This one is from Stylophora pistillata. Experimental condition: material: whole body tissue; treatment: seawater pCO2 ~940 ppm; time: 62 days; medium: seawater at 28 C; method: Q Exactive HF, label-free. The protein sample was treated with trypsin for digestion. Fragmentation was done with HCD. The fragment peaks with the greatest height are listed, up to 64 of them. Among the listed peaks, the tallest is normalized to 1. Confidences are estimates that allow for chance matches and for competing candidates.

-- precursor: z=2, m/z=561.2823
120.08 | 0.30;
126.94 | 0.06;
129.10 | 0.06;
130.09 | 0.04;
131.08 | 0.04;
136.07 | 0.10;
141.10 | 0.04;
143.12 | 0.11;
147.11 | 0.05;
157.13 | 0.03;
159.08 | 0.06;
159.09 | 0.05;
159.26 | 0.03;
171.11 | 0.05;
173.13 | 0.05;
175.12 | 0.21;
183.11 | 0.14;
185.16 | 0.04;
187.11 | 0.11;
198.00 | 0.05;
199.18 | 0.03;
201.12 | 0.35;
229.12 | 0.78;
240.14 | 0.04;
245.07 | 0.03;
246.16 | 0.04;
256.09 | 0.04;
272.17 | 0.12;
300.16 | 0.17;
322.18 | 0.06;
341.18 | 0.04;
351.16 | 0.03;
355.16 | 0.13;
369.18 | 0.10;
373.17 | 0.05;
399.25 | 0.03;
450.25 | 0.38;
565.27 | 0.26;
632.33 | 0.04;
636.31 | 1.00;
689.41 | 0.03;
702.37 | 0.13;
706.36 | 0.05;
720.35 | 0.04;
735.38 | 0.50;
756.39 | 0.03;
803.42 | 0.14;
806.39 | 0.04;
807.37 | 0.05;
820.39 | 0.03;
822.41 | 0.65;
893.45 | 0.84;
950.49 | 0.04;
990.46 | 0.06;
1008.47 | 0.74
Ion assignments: y1 +R at 175.12, y2 +F at 322.18, y3 +Q at 450.25, y4 +D at 565.27, y5 +A at 636.31, y6 +V at 735.38, y7 +S at 822.41, y8 +A at 893.45, y9 +D at 1008.47, b2 +ID at 229.12, b3 +A at 300.16, y9-18 at 990.46, b4-18 at 369.18, a2 at 201.12, int. AS-28 at 131.08, int. VA-28 at 143.12, int. AS at 159.08, int. VA at 171.11, int. SV at 187.11, int. DASV at 373.17, Imm-F at 120.08
Match: IDASVADQFR
Confidence: secure, 99%
Chemical formula: C48H76N14O17
Intensity explained: 78%
Bonds covered: 9 of 9
Protein: Methionine--tRNA ligase, cytoplasmic (MARS, A0A2B4S1I6)
Position in protein: 696-705
Precursor neutral mass: 1120.550 Da
Stretches of unproven order: none